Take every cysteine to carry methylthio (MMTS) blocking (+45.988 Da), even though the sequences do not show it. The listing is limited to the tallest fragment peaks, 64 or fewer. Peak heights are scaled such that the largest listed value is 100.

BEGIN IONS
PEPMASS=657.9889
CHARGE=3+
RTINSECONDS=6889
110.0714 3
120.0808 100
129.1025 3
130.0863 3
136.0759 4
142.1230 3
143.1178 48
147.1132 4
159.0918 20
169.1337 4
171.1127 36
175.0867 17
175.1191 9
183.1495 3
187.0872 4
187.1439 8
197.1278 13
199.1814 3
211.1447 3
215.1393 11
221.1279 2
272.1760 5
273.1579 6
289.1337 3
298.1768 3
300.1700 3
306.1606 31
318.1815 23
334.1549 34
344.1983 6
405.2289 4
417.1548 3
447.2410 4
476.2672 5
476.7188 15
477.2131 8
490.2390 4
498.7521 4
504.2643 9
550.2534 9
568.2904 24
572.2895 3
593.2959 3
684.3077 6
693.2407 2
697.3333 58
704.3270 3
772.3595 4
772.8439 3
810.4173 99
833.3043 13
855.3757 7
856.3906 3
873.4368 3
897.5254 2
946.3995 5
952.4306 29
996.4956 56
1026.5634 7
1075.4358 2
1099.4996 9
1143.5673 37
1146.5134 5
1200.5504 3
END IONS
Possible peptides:
* TTLLHFLAEICDEQHR - 0.90
Modified residues: only the fixed ones
Elemental formula: C85H134N24O26S2
Theoretical neutral mass: 1970.9343 Da
Error: +5.4 ppm
Matched intensity: 18%
Bonds covered: 5 of 15
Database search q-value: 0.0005
Neutral mass: 1970.945 Da
Residues whose order the peaks leave open: T1-A8, D12-H15
Assignments: y(1) (175.1191); y(5) (684.3077); y(6) (833.3043); y(6)++ (417.1548); y(7) (946.3995); y(8) (1075.4358); b(8) (897.5254); b(9) (1026.5634); b(3)-H2O (298.1768); immonium H (110.0714); immonium F (120.0808)

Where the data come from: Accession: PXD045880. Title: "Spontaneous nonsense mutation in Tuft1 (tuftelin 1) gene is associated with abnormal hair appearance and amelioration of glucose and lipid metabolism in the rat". Species: Rattus norvegicus. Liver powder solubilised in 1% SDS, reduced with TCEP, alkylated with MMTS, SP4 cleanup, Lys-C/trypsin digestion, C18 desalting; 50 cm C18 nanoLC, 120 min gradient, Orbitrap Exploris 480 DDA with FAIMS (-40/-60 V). The proteins were cleaved with trypsin. MS2 spectra: HCD, acquired on Orbitrap Exploris 480.